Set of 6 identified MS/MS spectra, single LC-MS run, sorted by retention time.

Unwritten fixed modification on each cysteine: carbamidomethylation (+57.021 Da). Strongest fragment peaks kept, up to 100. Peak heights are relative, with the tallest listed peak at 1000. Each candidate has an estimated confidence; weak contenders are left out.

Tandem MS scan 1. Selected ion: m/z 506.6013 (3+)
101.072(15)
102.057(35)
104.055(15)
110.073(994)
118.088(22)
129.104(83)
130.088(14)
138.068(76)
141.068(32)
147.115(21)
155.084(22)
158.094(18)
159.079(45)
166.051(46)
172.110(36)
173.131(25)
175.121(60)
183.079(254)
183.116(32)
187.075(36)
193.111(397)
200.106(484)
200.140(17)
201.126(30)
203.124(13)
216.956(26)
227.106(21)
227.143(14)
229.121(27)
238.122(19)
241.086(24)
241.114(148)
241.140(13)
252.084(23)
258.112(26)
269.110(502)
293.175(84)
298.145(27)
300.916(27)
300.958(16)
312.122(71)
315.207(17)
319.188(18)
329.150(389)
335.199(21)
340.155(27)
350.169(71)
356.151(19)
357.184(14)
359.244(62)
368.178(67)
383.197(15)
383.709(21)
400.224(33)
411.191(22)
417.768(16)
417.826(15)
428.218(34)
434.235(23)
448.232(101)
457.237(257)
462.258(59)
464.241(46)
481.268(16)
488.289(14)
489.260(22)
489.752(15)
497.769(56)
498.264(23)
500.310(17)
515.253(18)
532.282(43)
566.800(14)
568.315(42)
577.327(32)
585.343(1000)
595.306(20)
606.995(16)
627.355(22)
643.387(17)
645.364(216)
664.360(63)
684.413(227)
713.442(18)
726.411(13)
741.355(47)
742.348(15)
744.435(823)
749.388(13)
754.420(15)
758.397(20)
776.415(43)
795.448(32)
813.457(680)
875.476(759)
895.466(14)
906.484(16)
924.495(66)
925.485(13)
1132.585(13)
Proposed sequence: GEAKPEELSIETSK (0.90)
Error: +13.2 ppm; Explained intensity: 6%; Bond coverage: 10 of 13
Ion assignments:
102.057	imm. E
129.104	y1-H2O+
130.088	y1-NH3+
147.115	y1+
159.079	a2+
187.075	b2+
258.112	b3+
298.145	b6-NH3++
335.199	y3+
464.241	y4+
566.800	y10++
577.327	y5+
664.360	y6+
741.355	b7+
906.484	y8+
1132.585	y10+
Probable second peptide in the scan: HMVIREEV/2 at m/z 506.77, with y1+ 118.088, b2+ 269.110, b3+ 368.178, b4+ 481.268, y4+ 532.282, y5+ 645.364, y6+ 744.435, y7+ 875.476, b7+ 895.466

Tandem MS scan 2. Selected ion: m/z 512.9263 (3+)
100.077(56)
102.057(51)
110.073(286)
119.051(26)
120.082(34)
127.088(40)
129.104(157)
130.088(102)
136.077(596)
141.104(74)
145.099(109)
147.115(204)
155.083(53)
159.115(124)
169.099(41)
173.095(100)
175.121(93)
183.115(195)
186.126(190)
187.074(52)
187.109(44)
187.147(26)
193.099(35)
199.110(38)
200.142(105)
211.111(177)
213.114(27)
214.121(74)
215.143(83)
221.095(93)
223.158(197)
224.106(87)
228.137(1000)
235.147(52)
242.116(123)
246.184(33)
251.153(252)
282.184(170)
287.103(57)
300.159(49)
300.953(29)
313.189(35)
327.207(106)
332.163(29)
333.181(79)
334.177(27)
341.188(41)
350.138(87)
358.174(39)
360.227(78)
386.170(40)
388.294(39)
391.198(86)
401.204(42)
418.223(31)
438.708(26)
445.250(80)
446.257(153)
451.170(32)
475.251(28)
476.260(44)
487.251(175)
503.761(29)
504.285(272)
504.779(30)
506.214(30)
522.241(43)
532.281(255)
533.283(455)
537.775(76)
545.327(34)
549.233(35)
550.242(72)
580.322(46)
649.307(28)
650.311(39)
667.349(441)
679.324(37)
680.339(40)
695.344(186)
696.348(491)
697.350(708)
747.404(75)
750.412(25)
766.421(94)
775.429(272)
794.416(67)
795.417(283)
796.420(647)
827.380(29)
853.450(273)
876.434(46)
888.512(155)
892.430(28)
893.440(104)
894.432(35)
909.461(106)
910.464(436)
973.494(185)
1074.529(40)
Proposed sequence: YGEITPEDEDKIK (0.90)
Error: +14.0 ppm; Explained intensity: 15%; Bond coverage: 8 of 12
Ion assignments:
102.057	imm. E
129.104	y1-H2O+
130.088	y1-NH3+
136.077	imm. Y
147.115	y1+
193.099	a2+
221.095	b2+
350.138	b3+
388.294	y3+
487.251	y8++
537.775	y9++
747.404	y6+
876.434	y7+
973.494	y8+
1074.529	y9+
Probable second peptide in the scan: ATSVYLTDR/2 at m/z 513.27, with b2+ 173.095, y1+ 175.121, y3+ 391.198, y4+ 504.285, y5+ 667.349, y6+ 766.421, y7+ 853.450

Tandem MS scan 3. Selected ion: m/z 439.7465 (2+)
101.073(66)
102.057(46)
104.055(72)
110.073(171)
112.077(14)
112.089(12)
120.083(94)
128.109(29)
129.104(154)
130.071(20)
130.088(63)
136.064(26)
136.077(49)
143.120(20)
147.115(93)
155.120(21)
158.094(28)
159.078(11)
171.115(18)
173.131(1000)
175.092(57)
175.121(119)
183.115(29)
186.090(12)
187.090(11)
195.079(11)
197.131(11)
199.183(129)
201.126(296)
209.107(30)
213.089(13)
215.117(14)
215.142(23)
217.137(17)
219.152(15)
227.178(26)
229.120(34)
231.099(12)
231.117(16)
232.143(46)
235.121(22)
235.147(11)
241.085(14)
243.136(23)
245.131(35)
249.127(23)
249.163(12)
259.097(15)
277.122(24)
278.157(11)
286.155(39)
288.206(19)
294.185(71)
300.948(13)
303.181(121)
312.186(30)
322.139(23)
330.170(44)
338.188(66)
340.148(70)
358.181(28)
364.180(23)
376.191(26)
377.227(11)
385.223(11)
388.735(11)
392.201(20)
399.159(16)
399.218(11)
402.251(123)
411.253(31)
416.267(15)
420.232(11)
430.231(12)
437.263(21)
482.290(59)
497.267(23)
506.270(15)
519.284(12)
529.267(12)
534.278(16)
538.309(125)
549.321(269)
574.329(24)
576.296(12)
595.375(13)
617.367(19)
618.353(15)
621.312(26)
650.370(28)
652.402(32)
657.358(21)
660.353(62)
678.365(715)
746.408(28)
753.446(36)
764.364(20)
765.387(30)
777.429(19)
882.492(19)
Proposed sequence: TVEFVAGR (0.99)
Error: +14.4 ppm; Explained intensity: 58%; Bond coverage: 7 of 7; Source protein: 4-hydroxy-tetrahydrodipicolinate synthase (dapA, A0AAW8R7C0); Protein positions: 66-73
Ion assignments:
102.057	imm. E
112.089	imm. R-NH3
120.083	imm. F
143.120	int(VA-CO)
158.094	y1-NH3+
171.115	int(VA)
173.131	a2+
175.121	y1+
183.115	b2-H2O+
201.126	b2+
215.117	y2-NH3+
229.120	int(VE)
232.143	y2+
249.127	int(EF-CO)
277.122	int(EF)
286.155	y3-NH3+
303.181	y3+
330.170	b3+
358.181	int(VEF-H2O)
376.191	int(VEF)
385.223	y4-NH3+
402.251	y4+
549.321	y5+
660.353	y6-H2O+
678.365	y6+
777.429	y7+

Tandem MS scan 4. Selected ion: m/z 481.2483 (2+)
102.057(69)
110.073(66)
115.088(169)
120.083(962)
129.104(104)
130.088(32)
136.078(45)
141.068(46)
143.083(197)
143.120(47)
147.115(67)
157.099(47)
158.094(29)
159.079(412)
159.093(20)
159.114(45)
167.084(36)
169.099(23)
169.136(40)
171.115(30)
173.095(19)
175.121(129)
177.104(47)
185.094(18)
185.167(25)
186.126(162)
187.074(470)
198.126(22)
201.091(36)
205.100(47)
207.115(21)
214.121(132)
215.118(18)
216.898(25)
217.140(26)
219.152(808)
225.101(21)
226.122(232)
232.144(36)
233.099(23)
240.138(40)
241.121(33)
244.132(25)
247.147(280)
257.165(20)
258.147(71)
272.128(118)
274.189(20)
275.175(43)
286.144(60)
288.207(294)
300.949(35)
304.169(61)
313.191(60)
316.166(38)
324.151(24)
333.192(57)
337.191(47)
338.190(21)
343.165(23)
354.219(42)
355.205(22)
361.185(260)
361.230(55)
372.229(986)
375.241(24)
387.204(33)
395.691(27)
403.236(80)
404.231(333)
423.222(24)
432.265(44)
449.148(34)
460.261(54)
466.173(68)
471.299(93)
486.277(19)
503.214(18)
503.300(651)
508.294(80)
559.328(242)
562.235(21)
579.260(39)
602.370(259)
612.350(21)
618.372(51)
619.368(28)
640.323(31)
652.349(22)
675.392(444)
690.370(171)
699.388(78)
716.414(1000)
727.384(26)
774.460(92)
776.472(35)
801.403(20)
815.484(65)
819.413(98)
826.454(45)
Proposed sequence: AAEMGVDIR (0.90)
Error: +12.7 ppm; Explained intensity: 14%; Bond coverage: 6 of 8
Ion assignments:
102.057	imm. E
115.088	a2+
143.083	b2+
158.094	y1-NH3+
175.121	y1+
244.132	a3+
272.128	b3+
288.207	y2+
403.236	y3+
559.328	y5+
690.370	y6+
801.403	y7-H2O+
819.413	y7+
Probable second peptide in the scan: DAVGFVPQK/2 at m/z 480.77, with y1+ 147.115, b2+ 187.074, y2+ 275.175, b3+ 286.144, b4+ 343.165, y3+ 372.229, y4+ 471.299, y5+ 618.372, y6+ 675.392, y7+ 774.460

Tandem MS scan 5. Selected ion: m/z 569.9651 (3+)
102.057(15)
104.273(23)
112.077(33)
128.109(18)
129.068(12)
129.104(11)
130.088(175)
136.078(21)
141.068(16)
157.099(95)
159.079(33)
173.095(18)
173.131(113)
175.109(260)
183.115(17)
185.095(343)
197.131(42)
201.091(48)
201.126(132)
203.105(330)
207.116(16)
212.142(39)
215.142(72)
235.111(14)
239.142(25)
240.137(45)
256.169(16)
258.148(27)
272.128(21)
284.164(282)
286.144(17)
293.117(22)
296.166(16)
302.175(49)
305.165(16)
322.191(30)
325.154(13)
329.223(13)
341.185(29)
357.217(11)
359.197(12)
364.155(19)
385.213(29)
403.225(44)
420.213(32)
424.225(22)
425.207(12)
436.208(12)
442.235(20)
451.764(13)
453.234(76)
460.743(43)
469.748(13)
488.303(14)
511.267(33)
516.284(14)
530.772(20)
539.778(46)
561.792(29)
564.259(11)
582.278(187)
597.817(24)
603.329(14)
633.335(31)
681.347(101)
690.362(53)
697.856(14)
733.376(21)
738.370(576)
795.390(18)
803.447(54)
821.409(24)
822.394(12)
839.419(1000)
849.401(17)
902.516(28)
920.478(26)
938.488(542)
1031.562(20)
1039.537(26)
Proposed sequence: EIAEAYEVLSDANKR (0.90)
Error: +15.2 ppm; Explained intensity: 7%; Bond coverage: 10 of 14; Source protein: Chaperone protein DnaJ (dnaJ, A0A2R7ZZS2); Protein positions: 48-62
Ion assignments:
102.057	a1+
136.078	imm. Y
215.142	a2+
296.166	b3-H2O+
425.207	b4-H2O+
451.764	y8++
488.303	y4+
516.284	y9++
597.817	y10++
603.329	y5+
633.335	y11++
690.362	y6+
697.856	y12++
733.376	y13++
803.447	y7+
902.516	y8+
1031.562	y9+

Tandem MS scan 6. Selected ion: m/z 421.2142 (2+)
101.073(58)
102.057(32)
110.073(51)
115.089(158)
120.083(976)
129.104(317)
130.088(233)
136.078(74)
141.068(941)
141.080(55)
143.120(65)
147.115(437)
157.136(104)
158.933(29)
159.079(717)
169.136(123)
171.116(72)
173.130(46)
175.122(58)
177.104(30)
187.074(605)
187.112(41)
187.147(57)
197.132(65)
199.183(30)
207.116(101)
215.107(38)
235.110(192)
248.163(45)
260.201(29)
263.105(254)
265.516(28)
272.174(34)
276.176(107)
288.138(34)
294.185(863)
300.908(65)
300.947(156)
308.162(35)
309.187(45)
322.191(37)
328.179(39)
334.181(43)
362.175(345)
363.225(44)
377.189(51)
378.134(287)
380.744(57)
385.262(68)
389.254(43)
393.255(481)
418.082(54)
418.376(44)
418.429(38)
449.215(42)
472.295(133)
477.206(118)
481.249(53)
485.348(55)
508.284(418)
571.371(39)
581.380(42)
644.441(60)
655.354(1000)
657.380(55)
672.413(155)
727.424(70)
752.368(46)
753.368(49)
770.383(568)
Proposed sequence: ADFDVFK (0.99)
Error: +14.3 ppm; Explained intensity: 68%; Bond coverage: 6 of 6; Source protein: Cell division protein FtsZ (ftsZ, A0AAW8R9A9); Protein positions: 390-396
Ion assignments:
120.083	imm. F
129.104	y1-H2O+
130.088	y1-NH3+
147.115	y1+
159.079	a2+
187.074	b2+
187.112	int(DV-CO)
215.107	int(DV)
235.110	int(DF-CO)
263.105	int(DF)
276.176	y2-H2O+
294.185	y2+
328.179	y5++
362.175	int(FDV)
378.134	int(DFD)
393.255	y3+
477.206	int(DFDV)
508.284	y4+
655.354	y5+
752.368	y6-H2O+
770.383	y6+

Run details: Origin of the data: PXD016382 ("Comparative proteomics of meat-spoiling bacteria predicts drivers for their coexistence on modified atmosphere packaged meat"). Conditions of this sample: material: bacterial cells; medium: meat simulation medium; time: exponential growth phase. Digest: trypsin. Spectra were recorded on Q Exactive HF-X using HCD fragmentation.